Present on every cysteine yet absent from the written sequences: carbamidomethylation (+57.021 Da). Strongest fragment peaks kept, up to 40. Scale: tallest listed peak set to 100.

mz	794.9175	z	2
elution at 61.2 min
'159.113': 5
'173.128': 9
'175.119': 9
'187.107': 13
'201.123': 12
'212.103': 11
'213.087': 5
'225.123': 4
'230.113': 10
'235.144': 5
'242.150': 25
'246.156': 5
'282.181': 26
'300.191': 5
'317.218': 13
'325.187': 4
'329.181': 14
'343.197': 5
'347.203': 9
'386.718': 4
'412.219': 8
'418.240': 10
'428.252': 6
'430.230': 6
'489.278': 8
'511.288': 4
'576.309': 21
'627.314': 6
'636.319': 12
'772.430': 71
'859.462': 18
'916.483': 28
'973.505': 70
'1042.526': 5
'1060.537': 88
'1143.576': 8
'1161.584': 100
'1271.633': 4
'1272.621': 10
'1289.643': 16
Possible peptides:
  VSLQTSGGSPVSAATAR [confident, 99%]
PTMs: none; Monoisotopic mass: 1587.8216 Da; Matched intensity: 94%; Source protein: Uncharacterized protein (SPO3431, Q5LMY1); Order taken from the database: V1-S2, P10-V11
Matched peaks:
159.11 → a2
173.13 → int(SL-CO)
175.12 → y1
187.11 → b2
201.12 → int(SL)
212.10 → int(QT-H2O)
230.11 → int(QT)
242.15 → int(LQ)
246.16 → y2
282.18 → b3-H2O
300.19 → b3
325.19 → int(LQT-H2O)
329.18 → int(SLQ)
343.20 → int(LQT)
347.20 → y3
386.72 → y8++
418.24 → y4
428.25 → b4
430.23 → y9++
489.28 → y5
511.29 → b5-H2O
576.31 → y6
636.32 → y14-H2O++
772.43 → y8
859.46 → y9
916.48 → y10
973.51 → y11
1042.53 → y12-H2O
1060.54 → y12
1143.58 → y13-H2O
1161.58 → y13
1271.63 → y14-H2O
1272.62 → y14-NH3
1289.64 → y14

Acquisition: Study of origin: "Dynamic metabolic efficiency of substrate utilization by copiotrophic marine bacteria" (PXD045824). Species in the dataset: Alteromonas macleodii and Ruegeria pomeroyi DSS-3. Proteolysis: trypsin. The mass spectrometer used for acquisition was Orbitrap Fusion.